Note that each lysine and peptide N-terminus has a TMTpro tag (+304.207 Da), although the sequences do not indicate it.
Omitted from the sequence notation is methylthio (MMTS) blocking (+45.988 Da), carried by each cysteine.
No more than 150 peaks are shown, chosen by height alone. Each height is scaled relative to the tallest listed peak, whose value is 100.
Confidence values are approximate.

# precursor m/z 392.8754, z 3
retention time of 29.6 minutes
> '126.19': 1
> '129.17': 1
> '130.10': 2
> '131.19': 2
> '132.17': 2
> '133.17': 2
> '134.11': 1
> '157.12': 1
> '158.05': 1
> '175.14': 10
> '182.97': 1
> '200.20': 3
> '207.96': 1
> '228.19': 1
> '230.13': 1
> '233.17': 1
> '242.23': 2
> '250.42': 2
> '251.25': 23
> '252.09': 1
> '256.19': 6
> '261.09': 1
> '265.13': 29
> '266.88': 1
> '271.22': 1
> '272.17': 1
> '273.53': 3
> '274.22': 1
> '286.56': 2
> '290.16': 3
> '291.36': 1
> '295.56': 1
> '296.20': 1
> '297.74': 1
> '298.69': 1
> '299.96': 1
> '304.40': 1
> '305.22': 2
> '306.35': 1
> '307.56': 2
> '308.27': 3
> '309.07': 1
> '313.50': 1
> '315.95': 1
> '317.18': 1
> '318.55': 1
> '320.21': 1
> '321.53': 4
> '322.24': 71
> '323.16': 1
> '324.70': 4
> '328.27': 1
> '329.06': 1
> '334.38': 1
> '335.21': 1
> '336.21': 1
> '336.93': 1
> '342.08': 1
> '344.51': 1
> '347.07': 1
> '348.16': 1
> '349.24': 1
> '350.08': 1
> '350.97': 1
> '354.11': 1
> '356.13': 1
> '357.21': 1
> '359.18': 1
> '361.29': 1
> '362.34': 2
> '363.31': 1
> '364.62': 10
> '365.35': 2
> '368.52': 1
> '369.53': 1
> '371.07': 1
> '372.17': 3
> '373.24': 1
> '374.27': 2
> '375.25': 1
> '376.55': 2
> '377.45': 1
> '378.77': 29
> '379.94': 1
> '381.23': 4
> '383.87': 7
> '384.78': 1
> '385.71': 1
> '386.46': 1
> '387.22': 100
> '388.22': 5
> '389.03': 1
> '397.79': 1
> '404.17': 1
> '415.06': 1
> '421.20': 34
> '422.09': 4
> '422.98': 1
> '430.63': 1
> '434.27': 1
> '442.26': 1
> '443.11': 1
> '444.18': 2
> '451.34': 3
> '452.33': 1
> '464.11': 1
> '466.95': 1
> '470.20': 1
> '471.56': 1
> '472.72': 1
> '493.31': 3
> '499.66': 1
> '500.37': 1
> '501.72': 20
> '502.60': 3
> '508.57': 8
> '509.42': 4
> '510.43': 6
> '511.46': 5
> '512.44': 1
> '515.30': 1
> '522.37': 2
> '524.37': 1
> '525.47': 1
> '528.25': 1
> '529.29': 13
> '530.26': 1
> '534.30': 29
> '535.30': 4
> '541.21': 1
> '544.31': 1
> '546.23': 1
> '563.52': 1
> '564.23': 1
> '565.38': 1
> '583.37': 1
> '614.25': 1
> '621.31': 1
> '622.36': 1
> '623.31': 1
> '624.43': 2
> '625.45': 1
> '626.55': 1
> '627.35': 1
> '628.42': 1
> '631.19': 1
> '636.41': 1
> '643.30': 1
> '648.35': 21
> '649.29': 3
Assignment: SHNLMDR
Estimated probability: 0.99
Competing matches: none
Calculated mass: 1175.6042 Da
Matched intensity: 65%
Backbone bonds with an ion: 5 of 6
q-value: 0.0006
Protein match: Zinc finger CCCH-type antiviral protein 1 (ZC3HAV1, Q7Z2W4)
Position in protein: 190-196
Peak identities:
ion	m/z
y1	175.14
y2	290.16
y3	421.20
y4	534.30
y5	648.35
y5++	324.70
b2	529.29
b2++	265.13
b3++	322.24
b4++	378.77
b6++	501.72
p-H2O+++	387.22
y3 iso1	422.09
b2 iso1	530.26
y4 iso1	535.30
y5 iso1	649.29

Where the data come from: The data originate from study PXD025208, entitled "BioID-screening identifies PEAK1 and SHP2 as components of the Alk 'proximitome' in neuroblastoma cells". The material is from Homo sapiens. Sample details: strain: neuroblastoma cell line expressing inducible ALK-BirA*; material: cells; extract: streptavidin pull-down of biotinylated proteins. The sample was digested using trypsin. Spectra were acquired by CID fragmentation; the instrument was Orbitrap Fusion Lumos. The fragment scans are low resolution (about ±0.5 m/z).